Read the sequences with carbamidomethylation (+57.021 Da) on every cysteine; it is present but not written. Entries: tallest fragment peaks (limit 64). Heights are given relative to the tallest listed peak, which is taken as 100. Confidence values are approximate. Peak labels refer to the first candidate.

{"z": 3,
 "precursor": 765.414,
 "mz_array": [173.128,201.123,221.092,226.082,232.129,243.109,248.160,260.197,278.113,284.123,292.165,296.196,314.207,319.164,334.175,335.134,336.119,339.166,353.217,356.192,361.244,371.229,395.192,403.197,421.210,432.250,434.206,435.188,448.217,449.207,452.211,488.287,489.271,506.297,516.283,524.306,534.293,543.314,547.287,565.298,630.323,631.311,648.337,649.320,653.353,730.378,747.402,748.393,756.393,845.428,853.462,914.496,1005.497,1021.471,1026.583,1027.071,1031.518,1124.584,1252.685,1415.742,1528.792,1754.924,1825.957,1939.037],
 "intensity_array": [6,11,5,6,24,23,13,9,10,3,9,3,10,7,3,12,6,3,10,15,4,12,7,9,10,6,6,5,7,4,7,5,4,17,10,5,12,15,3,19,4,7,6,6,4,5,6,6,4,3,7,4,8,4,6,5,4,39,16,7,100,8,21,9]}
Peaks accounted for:
- 260.197: y2
- 543.314: y5
- 1754.924: y16
- 1825.957: y17
- 1939.037: y18
- 243.109: b2
- 356.192: b3
- 1252.685: y11-NH3
- 226.082: b2-NH3
- 339.166: b3-NH3
- 284.123: internal-PAD
- 353.217: internal-IKE-H2O
- 371.229: internal-IKE
Possible peptides:
* NQLIANNGSIQDIKEIPADLK: strong
Mods: none
Formula: C99H168N28O34
Intensity explained: 24%
Bond coverage: 6 of 20
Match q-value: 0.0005
Observed mass: 2293.220 Da
Order not fixed by the main ion series: N1-Q2, N6-I16, P17-D19, L20-K21

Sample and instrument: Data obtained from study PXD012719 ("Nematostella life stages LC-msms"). The sample comes from Nematostella vectensis. Protein digestion was performed with trypsin. The instrument was Q Exactive. The software merged each recognised isotope cluster into one peak at charge 1.